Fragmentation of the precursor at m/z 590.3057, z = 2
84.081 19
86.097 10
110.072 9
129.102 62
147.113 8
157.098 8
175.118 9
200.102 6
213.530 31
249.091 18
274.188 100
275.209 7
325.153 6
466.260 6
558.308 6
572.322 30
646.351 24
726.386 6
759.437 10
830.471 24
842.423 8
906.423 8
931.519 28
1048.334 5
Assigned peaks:
y1 +R 175.118
y2 +V 274.188
y5 +EKD 646.351
y6 +I 759.437
y7 +A 830.471
y8 +T 931.519
y8++ 466.260
b2 +M[+15.9949]T 249.091
b8 906.423
b8-CH4SO 842.423
precursor-CH4SO++ 558.308
Imm-K-NH3 84.081
Imm-L/I 86.097
Sequence: M[+15.9949]TTAIEKDVR, very high, 99%
PTMs: oxidation on M1
Molecular formula: C48H86N14O18S
Theoretical neutral mass: 1178.5965 Da
Error: +0.3 ppm
Intensity explained: 60%
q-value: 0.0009
Source protein: VWFD domain-containing protein (DPMN_105036, A0A9D4H8U5)
Location: 130-139
Organism: Dreissena polymorpha
Precursor neutral mass: 1178.597 Da
Residues whose order the peaks leave open: M1-T2, E6-D8

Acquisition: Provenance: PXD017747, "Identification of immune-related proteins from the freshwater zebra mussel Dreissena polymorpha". The sample under study is from Dreissena polymorpha. The proteins had been digested by trypsin. MS used: Q Exactive HF.